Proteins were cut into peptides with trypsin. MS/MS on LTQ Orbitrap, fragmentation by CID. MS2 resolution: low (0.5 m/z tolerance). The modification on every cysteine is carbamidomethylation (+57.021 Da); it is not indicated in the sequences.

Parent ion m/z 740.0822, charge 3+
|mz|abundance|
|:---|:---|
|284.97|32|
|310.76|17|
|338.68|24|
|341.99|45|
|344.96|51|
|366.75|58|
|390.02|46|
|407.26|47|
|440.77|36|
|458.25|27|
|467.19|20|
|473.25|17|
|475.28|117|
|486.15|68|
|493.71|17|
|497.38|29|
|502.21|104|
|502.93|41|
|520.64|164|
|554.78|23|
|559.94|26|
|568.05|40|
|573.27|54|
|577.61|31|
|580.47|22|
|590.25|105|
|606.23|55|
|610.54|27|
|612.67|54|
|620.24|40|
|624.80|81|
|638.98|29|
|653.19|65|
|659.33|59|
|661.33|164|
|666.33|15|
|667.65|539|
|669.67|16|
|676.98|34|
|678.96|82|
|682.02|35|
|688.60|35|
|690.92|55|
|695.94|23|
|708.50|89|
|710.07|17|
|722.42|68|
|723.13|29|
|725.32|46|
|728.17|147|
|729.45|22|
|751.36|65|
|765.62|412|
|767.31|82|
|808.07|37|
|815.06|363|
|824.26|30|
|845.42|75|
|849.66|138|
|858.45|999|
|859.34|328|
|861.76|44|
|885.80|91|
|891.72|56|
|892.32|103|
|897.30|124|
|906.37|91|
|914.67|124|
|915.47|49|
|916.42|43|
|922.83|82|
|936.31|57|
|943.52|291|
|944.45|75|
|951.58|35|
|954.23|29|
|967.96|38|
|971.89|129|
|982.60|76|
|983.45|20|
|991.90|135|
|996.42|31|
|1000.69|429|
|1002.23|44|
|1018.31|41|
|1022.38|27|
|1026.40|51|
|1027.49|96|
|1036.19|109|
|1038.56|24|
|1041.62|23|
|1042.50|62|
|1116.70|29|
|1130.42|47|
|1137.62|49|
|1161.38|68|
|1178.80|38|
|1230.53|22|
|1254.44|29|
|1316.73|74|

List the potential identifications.
FANGLSVNDFLRPNSVLNLK - 90%

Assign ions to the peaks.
[(708.50, "y12^2"), (765.62, "y13^2"), (815.06, "y14^2"), (858.45, "y15^2"), (943.52, "y17^2"), (1000.69, "y18^2"), (1036.19, "y19^2"), (590.25, "b6"), (922.83, "b17^2"), (849.66, "y15-18^2"), (475.28, "a5"), (667.65, "y18^3 or b12^2")]

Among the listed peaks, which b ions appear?
b6 and b17.

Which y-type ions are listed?
y12, y13, y14, y15, y17, y18 and y19.

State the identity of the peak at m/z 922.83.
m/z 922.83: b17^2, the first 17 residues (FANGLSVNDFLRPNSVL), charge 2+.

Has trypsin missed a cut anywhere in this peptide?
None.